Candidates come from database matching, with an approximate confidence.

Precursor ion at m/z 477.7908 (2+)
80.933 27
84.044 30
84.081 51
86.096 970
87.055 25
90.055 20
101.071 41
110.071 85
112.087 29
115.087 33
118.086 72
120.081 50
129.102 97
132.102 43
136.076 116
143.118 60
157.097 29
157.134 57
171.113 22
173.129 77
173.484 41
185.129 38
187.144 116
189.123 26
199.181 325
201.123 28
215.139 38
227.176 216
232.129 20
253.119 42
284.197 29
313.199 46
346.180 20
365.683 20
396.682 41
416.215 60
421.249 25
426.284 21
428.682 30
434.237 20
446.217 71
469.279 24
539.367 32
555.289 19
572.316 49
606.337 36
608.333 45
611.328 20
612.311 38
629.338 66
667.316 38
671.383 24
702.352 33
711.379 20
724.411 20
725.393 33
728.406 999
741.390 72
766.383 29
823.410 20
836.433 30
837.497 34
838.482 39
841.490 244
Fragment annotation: L/I immonium (86.10), N immonium (87.06), R-NH3 immonium (112.09), y1 (118.09), internal GV-CO (129.10), internal LG-CO (143.12), internal GV (157.10), internal LG (171.11), a2 (199.18), b2 (227.18), y2 (232.13), b3 (284.20), internal GVR (313.20), y4 (416.22), y8^2 (421.25), internal LGVR (426.28), p-NH3^2 (469.28), b5 (539.37), y5-NH3 (555.29), y5 (572.32), y6 (671.38), y7-NH3 (711.38), y7 (728.41), b8 (837.50), y8 (841.49)
ID: ILGVRPSNV 99%
Calculated mass: 953.5658 Da; Error: +1.3 ppm; Bond coverage: 7 of 8; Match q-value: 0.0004; Protein: SR-related and CTD-associated factor 8 (SCAF8, Q9UPN6); Location: 826-834; Observed mass: 953.567 Da

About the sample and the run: The sample was sourced from Homo sapiens. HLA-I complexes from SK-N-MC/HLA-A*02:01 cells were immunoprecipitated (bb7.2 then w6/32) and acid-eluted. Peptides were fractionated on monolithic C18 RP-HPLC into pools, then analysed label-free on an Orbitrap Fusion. Recorded for this sample: run type: fraction series; strain: SK-N-MC expressing HLA-A*02:01; material: cells; health: Ewing sarcoma; treatment: interferon gamma; dose: 100 IU/mL; time: 24 h; extract: HLA class I peptides (bb7.2 immunoprecipitation); fraction: 7. Keep in mind that nobody digested this sample with a protease before measuring it. Recorded with HCD fragmentation (instrument: Orbitrap Fusion).